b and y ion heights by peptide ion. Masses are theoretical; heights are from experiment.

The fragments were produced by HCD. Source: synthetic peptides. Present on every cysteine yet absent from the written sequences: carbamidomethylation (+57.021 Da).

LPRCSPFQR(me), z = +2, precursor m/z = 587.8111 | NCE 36
189.135 (100) (y1)
367.245 (5) (b3)
482.743 (18) (y7++)
493.747 (3) (b8++)
531.269 (27) (y8++)
561.314 (26) (y4)
614.308 (20) (b5)
648.346 (32) (y5)
808.377 (50) (y6)
858.429 (28) (b7)
986.488 (25) (b8)

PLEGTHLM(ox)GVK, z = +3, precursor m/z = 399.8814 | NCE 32
147.113 (100) (y1)
211.144 (35) (b2)
246.181 (12) (y2)
303.203 (23) (y3)
318.161 (22) (b6++)
340.187 (14) (b3)
350.694 (22) (y6++)
374.703 (14) (b7++)
401.218 (9) (y7++)
429.729 (23) (y8++)
448.221 (10) (b8++)
450.238 (26) (y4)
476.731 (8) (b9++)
494.250 (14) (y9++)
498.256 (6) (b5)
550.792 (13) (y10++)
563.322 (26) (y5)
635.315 (17) (b6)
700.381 (17) (y6)
801.429 (3) (y7)
858.450 (18) (y8)
987.493 (7) (y9)

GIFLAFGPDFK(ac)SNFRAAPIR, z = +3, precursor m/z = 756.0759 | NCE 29
171.113 (5) (b2)
175.119 (4) (y1)
318.181 (28) (b3)
385.256 (2) (y3)
431.265 (7) (b4)
502.302 (8) (b5)
516.291 (2) (y9++)
527.330 (1) (y5)
601.344 (2) (y10++)
649.371 (2) (b6)
674.878 (24) (y11++)
706.392 (2) (b7)
732.391 (3) (y12++)
780.918 (50) (y13++)
809.428 (100) (y14++)
882.963 (93) (y15++)
918.472 (72) (b9)
975.023 (18) (y17++)
1048.557 (6) (y18++)

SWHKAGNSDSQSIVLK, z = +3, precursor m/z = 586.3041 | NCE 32
147.113 (100) (y1)
260.197 (65) (y2)
270.140 (6) (b4++)
274.119 (47) (b2)
359.265 (29) (y3)
391.191 (29) (b7++)
411.178 (18) (b3)
492.220 (41) (b9++)
535.736 (12) (b10++)
559.381 (41) (y5)
599.765 (18) (b11++)
610.310 (12) (b5)
643.281 (41) (b12++)
673.867 (35) (y13++)
687.440 (18) (y6)
699.823 (18) (b13++)
742.397 (88) (y14++)
774.472 (53) (y7)
781.374 (6) (b7)
868.406 (6) (b8)
889.499 (24) (y8)
976.531 (12) (y9)
1218.632 (18) (y12)

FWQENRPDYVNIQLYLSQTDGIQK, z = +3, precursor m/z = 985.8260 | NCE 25
147.113 (11) (y1)
275.171 (12) (y2)
334.155 (16) (b2)
388.255 (8) (y3)
445.277 (22) (y4)
462.214 (5) (b3)
560.304 (14) (y5)
618.775 (5) (b9++)
633.340 (5) (y11++)
661.352 (26) (y6)
668.309 (10) (b10++)
697.370 (5) (y12++)
725.331 (38) (b11++)
781.873 (35) (b12++)
789.410 (26) (y7)
845.902 (37) (b13++)
861.400 (15) (b6)
876.442 (100) (y8)
902.444 (44) (b14++)
958.453 (15) (b7)
983.976 (9) (b15++)
989.526 (58) (y9)
1040.518 (9) (b16++)
1152.589 (79) (y10)
1198.587 (5) (b19++)
1236.543 (7) (b9)
1247.632 (9) (y21++)
1265.674 (41) (y11)
1335.612 (18) (b10)
1393.732 (18) (y12)
1405.183 (5) (b23++)
1449.655 (12) (b11)
1562.739 (15) (b12)
1690.797 (5) (b13)

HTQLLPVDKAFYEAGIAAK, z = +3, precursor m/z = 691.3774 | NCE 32
147.113 (50) (y1)
218.150 (28) (y2)
239.114 (46) (b2)
289.187 (28) (y3)
297.174 (7) (b5++)
367.172 (5) (b3)
459.293 (7) (y5)
480.257 (41) (b4)
530.330 (29) (y6)
552.314 (7) (b10++)
584.822 (9) (y11++)
593.341 (100) (b5)
642.335 (9) (y12++)
659.372 (31) (y7)
691.869 (56) (y13++)
740.396 (28) (y14++)
789.462 (24) (b7)
822.436 (57) (y8)
904.489 (27) (b8)
969.504 (67) (y9)
1040.541 (46) (y10)
1283.663 (7) (y12)